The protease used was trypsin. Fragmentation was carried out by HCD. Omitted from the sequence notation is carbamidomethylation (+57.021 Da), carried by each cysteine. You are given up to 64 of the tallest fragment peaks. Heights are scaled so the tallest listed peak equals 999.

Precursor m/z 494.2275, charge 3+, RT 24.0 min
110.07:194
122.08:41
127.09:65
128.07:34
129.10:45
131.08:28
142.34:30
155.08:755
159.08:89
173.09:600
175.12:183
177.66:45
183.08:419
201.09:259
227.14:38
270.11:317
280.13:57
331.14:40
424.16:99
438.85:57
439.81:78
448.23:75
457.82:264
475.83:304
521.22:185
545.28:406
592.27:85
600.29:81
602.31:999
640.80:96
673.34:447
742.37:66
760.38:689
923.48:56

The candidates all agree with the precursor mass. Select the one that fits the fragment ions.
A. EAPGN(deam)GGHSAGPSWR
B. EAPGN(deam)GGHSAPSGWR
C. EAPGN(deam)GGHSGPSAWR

A
Tally of matched b and y ions: 9 for A, 7 for B and 6 for C.

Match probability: 99%
Peak identities:
m/z 110.07: imm(H)
m/z 127.09: internal PG-CO
m/z 131.08: internal SA-CO
m/z 155.08: internal PG
m/z 159.08: internal SA
m/z 173.09: a2
m/z 175.12: y1
m/z 183.08: b2-H2O
m/z 201.09: b2
m/z 270.11: internal PGN(deam)
m/z 280.13: b3-H2O
m/z 448.23: y3
m/z 521.22: internal PGN(deam)GGH
m/z 545.28: y4
m/z 592.27: y12++
m/z 602.31: y5
m/z 640.80: y13++
m/z 673.34: y6
m/z 742.37: y7-H2O
m/z 760.38: y7